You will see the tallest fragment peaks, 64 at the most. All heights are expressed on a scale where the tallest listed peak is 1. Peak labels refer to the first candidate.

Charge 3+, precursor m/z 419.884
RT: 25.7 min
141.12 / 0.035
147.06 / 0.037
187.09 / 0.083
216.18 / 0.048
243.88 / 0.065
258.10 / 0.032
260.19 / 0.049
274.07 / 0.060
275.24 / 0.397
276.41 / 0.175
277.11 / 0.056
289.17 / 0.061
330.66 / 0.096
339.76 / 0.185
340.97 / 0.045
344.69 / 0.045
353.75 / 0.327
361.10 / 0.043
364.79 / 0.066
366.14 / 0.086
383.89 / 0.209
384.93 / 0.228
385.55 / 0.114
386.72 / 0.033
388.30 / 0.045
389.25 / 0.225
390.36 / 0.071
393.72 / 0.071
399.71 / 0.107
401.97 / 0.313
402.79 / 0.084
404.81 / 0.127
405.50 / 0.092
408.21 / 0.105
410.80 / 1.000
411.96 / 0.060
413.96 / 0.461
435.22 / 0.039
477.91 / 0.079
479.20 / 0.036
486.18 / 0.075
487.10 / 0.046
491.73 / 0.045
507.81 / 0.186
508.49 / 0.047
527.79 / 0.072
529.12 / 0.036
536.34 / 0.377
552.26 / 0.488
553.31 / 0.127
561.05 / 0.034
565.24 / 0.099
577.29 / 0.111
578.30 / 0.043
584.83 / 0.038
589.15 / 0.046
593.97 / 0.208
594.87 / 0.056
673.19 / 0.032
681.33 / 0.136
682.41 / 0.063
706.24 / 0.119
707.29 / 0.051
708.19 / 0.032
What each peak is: 147.06 is y1+ +K | 389.25 is y3+ +LE | 552.26 is y4+ +Y | 681.33 is y5+ +E | 536.34 is y8++ +KYV | 593.97 is y9++ +D | 187.09 is b2+ +AD | 577.29 is b5+ +KYV | 289.17 is b5++ | 706.24 is b6+ +E | 353.75 is b6++ | 435.22 is b7++ +Y | 491.73 is b8++ +L | 258.10 is y2-H2O+ | 413.96 is precursor-H2O+++ | 390.36 is y3+ isotope | 553.31 is y4+ isotope | 578.30 is b5+ isotope | 682.41 is y5+ isotope | 707.29 is b6+ isotope
Rank 1: ADKYVEYLEK (near certain)
Modified residues: none; Molecular formula: C58H88N12O19; Intensity explained: 39%; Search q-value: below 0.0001; Precursor neutral mass: 1256.630 Da

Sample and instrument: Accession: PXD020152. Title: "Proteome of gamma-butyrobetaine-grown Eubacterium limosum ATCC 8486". Sample source (organism): Eubacterium limosum. Conditions of this sample: strain: ATCC 8486; genome: CP019962.1; material: cells; treatment: gamma-butyrobetaine as growth substrate; dose: 50 mM; medium: defined anaerobic low salt medium. The sample was digested using trypsin. Measurements were performed with Orbitrap Fusion as the instrument. Fragment masses are of low resolution, good to about 0.5 m/z.